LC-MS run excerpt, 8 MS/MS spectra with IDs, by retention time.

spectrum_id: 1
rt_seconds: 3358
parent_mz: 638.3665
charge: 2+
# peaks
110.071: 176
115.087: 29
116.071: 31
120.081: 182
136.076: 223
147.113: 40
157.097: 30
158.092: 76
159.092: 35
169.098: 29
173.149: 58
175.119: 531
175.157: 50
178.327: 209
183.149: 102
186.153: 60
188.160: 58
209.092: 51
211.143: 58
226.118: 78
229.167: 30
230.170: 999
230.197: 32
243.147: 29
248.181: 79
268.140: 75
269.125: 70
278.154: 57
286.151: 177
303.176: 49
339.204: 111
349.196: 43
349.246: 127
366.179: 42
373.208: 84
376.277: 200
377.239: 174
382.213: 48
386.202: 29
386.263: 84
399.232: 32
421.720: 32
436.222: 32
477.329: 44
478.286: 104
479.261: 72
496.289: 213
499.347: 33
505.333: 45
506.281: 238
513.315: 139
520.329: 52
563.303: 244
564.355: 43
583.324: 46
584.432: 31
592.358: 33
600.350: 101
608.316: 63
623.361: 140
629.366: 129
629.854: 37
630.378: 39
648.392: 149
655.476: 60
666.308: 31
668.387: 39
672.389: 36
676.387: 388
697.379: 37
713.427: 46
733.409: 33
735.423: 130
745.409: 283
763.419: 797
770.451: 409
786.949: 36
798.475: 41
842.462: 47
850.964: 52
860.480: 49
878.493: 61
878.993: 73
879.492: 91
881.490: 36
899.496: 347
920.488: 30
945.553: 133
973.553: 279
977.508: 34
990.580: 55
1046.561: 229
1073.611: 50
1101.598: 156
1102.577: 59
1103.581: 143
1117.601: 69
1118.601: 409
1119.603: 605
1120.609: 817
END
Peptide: [+229.1629]-FEGLSPLQR (99%)
Monoisotopic mass: 1274.7186 Da; Share of listed intensity explained: 53%; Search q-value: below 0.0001; Source protein: BolA-like protein 1 (BOLA1, Q9Y3E2); Protein positions: 77-85
Identified fragments: {"y1": 175.119, "y2": 303.176, "y4": 513.315, "y5": 600.350, "y6": 713.427, "y7": 770.451, "y8": 899.496, "b1": 377.239, "b2": 506.281, "b3": 563.303, "b4": 676.387, "b5": 763.419, "b6": 860.480, "b7": 973.553, "y1-17": 158.092, "y2-17": 286.151, "y3-17": 399.232, "y4-17": 496.289, "y5-17": 583.324, "y8-18": 881.490, "b5-18": 745.409, "b6-18": 842.462, "a1": 349.246, "a2": 478.286, "a4": 648.392, "a5": 735.423, "prec-18(2+)": 629.366, "prec-17(2+)": 629.854, "internal-PL-28": 183.149, "internal-PL": 211.143, "internal-PLQ": 339.204, "Imm-F": 120.081, "intact tag": 230.170}

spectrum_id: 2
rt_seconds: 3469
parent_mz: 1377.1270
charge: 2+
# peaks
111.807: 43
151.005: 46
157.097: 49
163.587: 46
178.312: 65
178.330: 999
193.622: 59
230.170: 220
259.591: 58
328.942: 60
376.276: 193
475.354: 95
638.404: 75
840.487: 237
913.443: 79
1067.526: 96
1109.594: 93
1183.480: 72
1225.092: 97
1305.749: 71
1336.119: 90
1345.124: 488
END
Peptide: [+42.0106]-M[+15.9949]DGEEK[+229.1629]TYGGC[+57.0215]EGPDAMYVK[+229.1629] (90%)
Monoisotopic mass: 2752.2436 Da; Share of listed intensity explained: 47%; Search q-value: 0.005; Source protein: Elongin-C (ELOC, Q15369); Protein positions: 1-20
Identified fragments: {"y1": 376.276, "y3": 638.404, "y5": 840.487, "y8": 1109.594, "y15(2+)": 1067.526, "y18(2+)": 1225.092, "b6-64": 913.443, "prec-64(2+)": 1345.124, "intact tag": 230.170}

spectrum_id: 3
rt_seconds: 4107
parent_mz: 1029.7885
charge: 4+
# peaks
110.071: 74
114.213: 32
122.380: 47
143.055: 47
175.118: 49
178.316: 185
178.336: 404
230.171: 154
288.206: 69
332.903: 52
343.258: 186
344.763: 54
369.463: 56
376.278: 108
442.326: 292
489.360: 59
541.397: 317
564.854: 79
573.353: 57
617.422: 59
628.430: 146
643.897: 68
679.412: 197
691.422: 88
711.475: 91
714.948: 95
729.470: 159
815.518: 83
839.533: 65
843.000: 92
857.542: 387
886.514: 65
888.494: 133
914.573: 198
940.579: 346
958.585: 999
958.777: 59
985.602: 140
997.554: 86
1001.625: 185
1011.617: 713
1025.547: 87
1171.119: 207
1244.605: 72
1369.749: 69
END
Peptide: [+229.1629]-LK[+229.1629]YQHTGAVLDC[+57.0215]AFYDPTHAWSGGLDHQLK[+229.1629] (90%)
Monoisotopic mass: 4115.1296 Da; Share of listed intensity explained: 22%; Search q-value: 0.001; Source protein: Mitotic checkpoint protein BUB3 (BUB3, O43684); Protein positions: 51-80
Identified fragments: {"y1": 376.278, "y2": 489.360, "y3": 617.422, "y10": 1369.749, "y14(2+)": 888.494, "b1": 343.258, "b5(2+)": 564.854, "b7(2+)": 643.897, "b8(2+)": 679.412, "b11(2+)": 843.000, "b16(2+)": 1171.119, "prec-17(4+)": 1025.547, "Imm-H": 110.071, "intact tag": 230.171}

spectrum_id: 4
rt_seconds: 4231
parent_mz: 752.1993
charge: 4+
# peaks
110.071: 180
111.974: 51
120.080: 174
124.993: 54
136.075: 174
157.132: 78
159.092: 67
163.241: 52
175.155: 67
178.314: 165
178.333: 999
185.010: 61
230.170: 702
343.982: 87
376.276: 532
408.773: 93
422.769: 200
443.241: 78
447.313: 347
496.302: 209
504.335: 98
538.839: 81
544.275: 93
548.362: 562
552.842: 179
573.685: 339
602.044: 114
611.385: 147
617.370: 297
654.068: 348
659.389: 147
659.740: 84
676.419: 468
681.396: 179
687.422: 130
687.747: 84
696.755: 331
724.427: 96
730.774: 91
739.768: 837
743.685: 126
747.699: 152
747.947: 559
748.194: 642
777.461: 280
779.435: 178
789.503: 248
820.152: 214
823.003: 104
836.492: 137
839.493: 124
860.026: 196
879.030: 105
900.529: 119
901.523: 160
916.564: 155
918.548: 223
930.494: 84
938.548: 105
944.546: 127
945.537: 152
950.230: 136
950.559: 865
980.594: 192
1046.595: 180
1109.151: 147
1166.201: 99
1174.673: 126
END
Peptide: [+229.1629]-K[+229.1629]QEFLEQK[+229.1629]IQQELQTAK[+229.1629] (99%)
Monoisotopic mass: 3004.7732 Da; Share of listed intensity explained: 65%; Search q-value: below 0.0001; Source protein: Charged multivesicular body protein 4a (CHMP4A, Q9BY43); Protein positions: 36-52
Identified fragments: {"y1": 376.276, "y2": 447.313, "y3": 548.362, "y4": 676.419, "y5": 789.503, "y6": 918.548, "y7": 1046.595, "y8": 1174.673, "y10(2+)": 823.003, "b3(2+)": 422.769, "b4(2+)": 496.302, "b5(2+)": 552.842, "b6(2+)": 617.370, "b7(2+)": 681.396, "b8(2+)": 860.026, "b8(3+)": 573.685, "b9(2+)": 916.564, "b9(3+)": 611.385, "b10(2+)": 980.594, "b10(3+)": 654.068, "b11(3+)": 696.755, "b12(2+)": 1109.151, "b12(3+)": 739.768, "b13(3+)": 777.461, "b14(3+)": 820.152, "y4-17": 659.389, "y6-18": 900.529, "y6-17": 901.523, "prec-18(4+)": 747.699, "prec-17(4+)": 747.947, "Imm-F": 120.080, "intact tag": 230.170, "prec-17(4+) isotope": 748.194}

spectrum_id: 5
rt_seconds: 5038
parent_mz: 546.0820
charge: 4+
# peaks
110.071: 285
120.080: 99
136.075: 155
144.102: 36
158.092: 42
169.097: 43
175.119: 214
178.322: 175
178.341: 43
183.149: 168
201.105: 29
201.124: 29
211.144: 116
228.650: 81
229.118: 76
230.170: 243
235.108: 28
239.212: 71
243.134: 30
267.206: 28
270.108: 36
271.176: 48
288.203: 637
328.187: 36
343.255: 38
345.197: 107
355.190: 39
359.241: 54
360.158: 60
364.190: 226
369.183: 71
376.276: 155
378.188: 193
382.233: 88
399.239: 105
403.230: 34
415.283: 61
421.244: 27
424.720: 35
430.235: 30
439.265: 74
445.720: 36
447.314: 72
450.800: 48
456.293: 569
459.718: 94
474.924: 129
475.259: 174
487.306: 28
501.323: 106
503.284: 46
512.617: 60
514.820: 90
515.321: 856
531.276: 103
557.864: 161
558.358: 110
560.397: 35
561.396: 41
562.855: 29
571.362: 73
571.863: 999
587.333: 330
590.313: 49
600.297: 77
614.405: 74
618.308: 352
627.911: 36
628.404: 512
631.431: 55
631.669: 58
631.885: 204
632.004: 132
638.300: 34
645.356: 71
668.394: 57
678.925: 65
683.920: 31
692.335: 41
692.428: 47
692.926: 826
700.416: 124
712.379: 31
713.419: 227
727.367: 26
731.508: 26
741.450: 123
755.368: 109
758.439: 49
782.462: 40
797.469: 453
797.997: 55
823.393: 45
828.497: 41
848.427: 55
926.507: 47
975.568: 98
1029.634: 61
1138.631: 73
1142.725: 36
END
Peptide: [+229.1629]-LK[+229.1629]EAELLEPLMPAIR (99%)
Monoisotopic mass: 2180.3008 Da; Share of listed intensity explained: 55%; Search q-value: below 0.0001; Source protein: Coatomer subunit beta (COPB1, P53618); Protein positions: 127-141
Identified fragments: {"y1": 175.119, "y2": 288.203, "y3": 359.241, "y4": 456.293, "y4(2+)": 228.650, "y5": 587.333, "y6": 700.416, "y7": 797.469, "y7(2+)": 399.239, "y8": 926.507, "b1": 343.255, "b3(2+)": 415.283, "b4(2+)": 450.800, "b5": 1029.634, "b5(2+)": 515.321, "b6": 1142.725, "b6(2+)": 571.863, "b7(2+)": 628.404, "b8(2+)": 692.926, "b9(2+)": 741.450, "b10(2+)": 797.997, "y1-17": 158.092, "y2-17": 271.176, "y4-17": 439.265, "b6-18(2+)": 562.855, "b8-18(2+)": 683.920, "internal-PA": 169.097, "internal-PL-28": 183.149, "internal-PL": 211.144, "internal-EL": 243.134, "internal-K[+229.1629]E": 487.306, "intact tag": 230.170}
Probably mixed in: [+229.1629]-DWSHYFK[+229.1629]IIEDLR [z=4] - y3 403.230, b2 531.276, b3 618.308, y5 645.356, b4 755.368, y6 758.439

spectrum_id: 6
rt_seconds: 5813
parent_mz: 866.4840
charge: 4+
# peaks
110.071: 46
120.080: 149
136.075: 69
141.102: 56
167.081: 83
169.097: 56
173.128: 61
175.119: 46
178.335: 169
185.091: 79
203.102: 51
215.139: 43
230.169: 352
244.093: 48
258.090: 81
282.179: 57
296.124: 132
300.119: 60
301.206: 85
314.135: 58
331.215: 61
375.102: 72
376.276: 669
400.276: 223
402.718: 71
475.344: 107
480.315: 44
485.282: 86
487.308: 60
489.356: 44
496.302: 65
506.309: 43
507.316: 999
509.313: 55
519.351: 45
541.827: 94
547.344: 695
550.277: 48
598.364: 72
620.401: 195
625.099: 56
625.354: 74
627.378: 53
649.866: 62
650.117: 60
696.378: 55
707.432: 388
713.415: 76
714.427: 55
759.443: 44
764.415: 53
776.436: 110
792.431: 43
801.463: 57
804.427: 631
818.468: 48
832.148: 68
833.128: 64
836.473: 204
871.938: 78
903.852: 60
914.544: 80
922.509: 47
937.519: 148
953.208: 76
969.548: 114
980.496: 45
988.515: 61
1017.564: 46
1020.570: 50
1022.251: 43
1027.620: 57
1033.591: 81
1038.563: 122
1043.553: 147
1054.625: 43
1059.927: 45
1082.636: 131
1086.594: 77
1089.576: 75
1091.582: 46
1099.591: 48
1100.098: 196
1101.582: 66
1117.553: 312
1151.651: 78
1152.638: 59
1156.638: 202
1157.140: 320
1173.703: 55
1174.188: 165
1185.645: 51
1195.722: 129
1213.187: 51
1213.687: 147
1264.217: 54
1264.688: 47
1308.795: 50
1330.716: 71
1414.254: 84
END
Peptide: [+229.1629]-AVFPC[+57.0215]PSEPALSK[+229.1629]NELILTTESIMK[+229.1629] (99%)
Monoisotopic mass: 3461.9122 Da; Share of listed intensity explained: 63%; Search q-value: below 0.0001; Source protein: DNA-directed RNA polymerase III subunit RPC1 (POLR3A, O14802); Protein positions: 930-954
Identified fragments: {"y1": 376.276, "y2": 507.316, "y3": 620.401, "y4": 707.432, "y5": 836.473, "y6": 937.519, "y7": 1038.563, "y8": 1151.651, "y17(2+)": 1173.703, "b1": 301.206, "b2": 400.276, "b3": 547.344, "b5": 804.427, "b7": 988.515, "b8": 1117.553, "b15(2+)": 1043.553, "b16(2+)": 1100.098, "b17(2+)": 1156.638, "b18(2+)": 1213.187, "y5-18": 818.468, "y7-18": 1020.570, "b16-17(2+)": 1091.582, "a3": 519.351, "a5": 776.436, "internal-PA-28": 141.102, "internal-PS-18": 167.081, "internal-PA": 169.097, "internal-PS": 185.091, "internal-TT": 203.102, "internal-LT": 215.139, "internal-NE": 244.093, "internal-PC[+57.0215]": 258.090, "internal-PAL": 282.179, "internal-PSE-18": 296.124, "internal-PSE": 314.135, "Imm-F": 120.080, "intact tag": 230.169, "b17(2+) isotope": 1157.140}

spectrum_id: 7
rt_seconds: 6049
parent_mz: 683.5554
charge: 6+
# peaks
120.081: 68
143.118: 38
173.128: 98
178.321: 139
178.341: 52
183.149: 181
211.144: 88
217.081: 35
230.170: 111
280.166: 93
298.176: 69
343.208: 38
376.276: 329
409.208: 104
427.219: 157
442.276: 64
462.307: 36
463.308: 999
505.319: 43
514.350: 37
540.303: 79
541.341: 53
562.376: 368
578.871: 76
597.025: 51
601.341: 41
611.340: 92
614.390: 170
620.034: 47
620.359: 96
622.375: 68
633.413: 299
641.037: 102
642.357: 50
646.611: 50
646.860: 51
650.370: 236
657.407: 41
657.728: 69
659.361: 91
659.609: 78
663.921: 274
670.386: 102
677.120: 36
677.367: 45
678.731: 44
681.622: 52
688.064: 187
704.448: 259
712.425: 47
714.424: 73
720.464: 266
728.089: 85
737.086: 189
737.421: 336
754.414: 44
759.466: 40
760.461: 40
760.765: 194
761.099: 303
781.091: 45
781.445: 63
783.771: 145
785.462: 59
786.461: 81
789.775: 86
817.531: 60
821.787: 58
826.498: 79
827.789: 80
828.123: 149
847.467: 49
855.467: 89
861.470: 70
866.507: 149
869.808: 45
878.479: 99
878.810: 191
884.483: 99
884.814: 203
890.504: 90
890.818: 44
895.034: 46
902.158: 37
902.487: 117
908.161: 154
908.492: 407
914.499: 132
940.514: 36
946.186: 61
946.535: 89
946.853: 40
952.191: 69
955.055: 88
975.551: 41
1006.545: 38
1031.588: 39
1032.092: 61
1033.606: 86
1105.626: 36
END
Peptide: [+229.1629]-VLK[+229.1629]EVEAVIPDHC[+57.0215]IFASNTSALPISEIAAVSK[+229.1629] (99%)
Monoisotopic mass: 4095.2898 Da; Share of listed intensity explained: 57%; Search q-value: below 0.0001; Source protein: Trifunctional enzyme subunit alpha, mitochondrial (HADHA, P40939); Protein positions: 458-489
Identified fragments: {"y1": 376.276, "y2": 463.308, "y3": 562.376, "y4": 633.413, "y5": 704.448, "y6": 817.531, "y8": 1033.606, "y10(2+)": 622.375, "b5(2+)": 514.350, "b6(2+)": 578.871, "b7(2+)": 614.390, "b8(2+)": 663.921, "b9(2+)": 720.464, "b11(2+)": 826.498, "b12(2+)": 895.034, "b12(3+)": 597.025, "b13(3+)": 650.370, "b14(2+)": 1031.588, "b14(3+)": 688.064, "b15(3+)": 737.086, "b16(3+)": 760.765, "b17(3+)": 789.775, "b18(3+)": 827.789, "b19(3+)": 861.470, "internal-IP-28": 183.149, "internal-IP": 211.144, "internal-SE": 217.081, "internal-PIS-18": 280.166, "internal-PIS": 298.176, "internal-PISE": 427.219, "internal-PISEI": 540.303, "internal-PISEIA": 611.340, "Imm-F": 120.081, "intact tag": 230.170, "b15(3+) isotope": 737.421, "b16(3+) isotope": 761.099, "b18(3+) isotope": 828.123, "b14(2+) isotope": 1032.092}
Probably mixed in: [+229.1629]-EIEIAEQDMSALISLR [z=3] - b3 601.341, b4 714.424, y7 759.466, b5 785.462, b6 914.499

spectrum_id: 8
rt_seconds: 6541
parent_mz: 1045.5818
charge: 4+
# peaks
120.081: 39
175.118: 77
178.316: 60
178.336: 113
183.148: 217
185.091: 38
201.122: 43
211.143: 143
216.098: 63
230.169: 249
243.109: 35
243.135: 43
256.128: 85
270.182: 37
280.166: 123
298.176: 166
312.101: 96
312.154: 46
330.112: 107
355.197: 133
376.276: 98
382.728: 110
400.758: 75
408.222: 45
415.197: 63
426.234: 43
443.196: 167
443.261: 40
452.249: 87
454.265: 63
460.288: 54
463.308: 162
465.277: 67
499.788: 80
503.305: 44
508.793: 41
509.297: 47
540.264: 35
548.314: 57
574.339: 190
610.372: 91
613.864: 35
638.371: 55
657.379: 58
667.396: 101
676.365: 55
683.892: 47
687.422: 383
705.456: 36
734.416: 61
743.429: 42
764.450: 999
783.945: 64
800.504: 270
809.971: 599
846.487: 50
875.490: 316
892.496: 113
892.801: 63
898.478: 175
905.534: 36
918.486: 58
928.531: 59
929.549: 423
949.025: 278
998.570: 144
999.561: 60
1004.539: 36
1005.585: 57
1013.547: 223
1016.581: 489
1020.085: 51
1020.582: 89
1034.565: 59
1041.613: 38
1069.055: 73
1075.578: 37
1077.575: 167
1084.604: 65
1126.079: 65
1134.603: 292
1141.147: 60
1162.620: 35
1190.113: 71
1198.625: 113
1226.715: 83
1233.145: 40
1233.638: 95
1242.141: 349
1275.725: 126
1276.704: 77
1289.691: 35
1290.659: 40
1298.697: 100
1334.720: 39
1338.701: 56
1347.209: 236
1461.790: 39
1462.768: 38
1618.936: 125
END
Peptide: [+229.1629]-TATALLESPLSATVEDALQSFLK[+229.1629]AEELQPGFSK[+229.1629] (99%)
Monoisotopic mass: 4178.2971 Da; Share of listed intensity explained: 42%; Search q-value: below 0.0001; Source protein: Regulator of microtubule dynamics protein 3 (RMDN3, Q96TC7); Protein positions: 386-418
Identified fragments: {"y1": 376.276, "y2": 463.308, "y3": 610.372, "y4": 667.396, "y5": 764.450, "y5(2+)": 382.728, "y6": 892.496, "y7": 1005.585, "y10": 1334.720, "y11(2+)": 846.487, "y14(2+)": 1020.085, "b3": 503.305, "b4": 574.339, "b5": 687.422, "b6": 800.504, "b7": 929.549, "b8": 1016.581, "b10": 1226.715, "y6-17": 875.490, "y19-17(2+)": 1289.691, "b8-18": 998.570, "internal-SPL-18": 280.166, "internal-SPL": 298.176, "Imm-F": 120.081, "intact tag": 230.169, "y14(2+) isotope": 1020.582}

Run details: Organism: Homo sapiens. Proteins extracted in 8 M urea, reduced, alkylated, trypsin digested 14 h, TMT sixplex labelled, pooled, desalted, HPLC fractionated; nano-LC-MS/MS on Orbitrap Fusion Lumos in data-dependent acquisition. Conditions of this sample: material: cultured cells. Digestion: trypsin. Precursors were fragmented using HCD; instrument: Orbitrap Fusion Lumos.